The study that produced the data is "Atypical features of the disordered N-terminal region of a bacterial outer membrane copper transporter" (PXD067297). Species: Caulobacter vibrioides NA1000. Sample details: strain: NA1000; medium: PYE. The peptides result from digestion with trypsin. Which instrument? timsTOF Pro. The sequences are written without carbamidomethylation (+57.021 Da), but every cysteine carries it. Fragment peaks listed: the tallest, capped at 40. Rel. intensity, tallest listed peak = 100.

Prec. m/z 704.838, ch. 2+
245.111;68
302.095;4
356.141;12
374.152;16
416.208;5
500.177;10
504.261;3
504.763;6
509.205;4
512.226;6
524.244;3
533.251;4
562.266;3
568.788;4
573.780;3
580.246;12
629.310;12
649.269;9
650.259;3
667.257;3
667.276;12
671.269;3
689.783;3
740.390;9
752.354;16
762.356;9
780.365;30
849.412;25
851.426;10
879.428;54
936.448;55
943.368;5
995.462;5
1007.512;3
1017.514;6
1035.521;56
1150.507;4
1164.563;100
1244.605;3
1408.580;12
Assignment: AHGAGDASLVGVEPE - very strong
Molecular formula: C59H93N17O23
Share of listed intensity explained: 76%
Bonds covered: 8 of 14
Protein: Catalase-peroxidase (katG, O31066)
Position in protein: 263-277
Observed mass: 1407.661 Da
Cleavage: one end was not made by the enzyme
Residues whose order the peaks leave open: A1-D6, P14-E15
Fragment annotation: [(245.111, "y2"), (374.152, "y3"), (629.310, "y6"), (509.205, "b6"), (580.246, "b7"), (667.276, "b8"), (780.365, "b9"), (879.428, "b10"), (936.448, "b11"), (1035.521, "b12"), (1164.563, "b13"), (356.141, "y3-H2O"), (512.226, "y5-H2O"), (649.269, "b8-H2O"), (762.356, "b9-H2O"), (1017.514, "b12-H2O"), (573.780, "b13-H2O++")]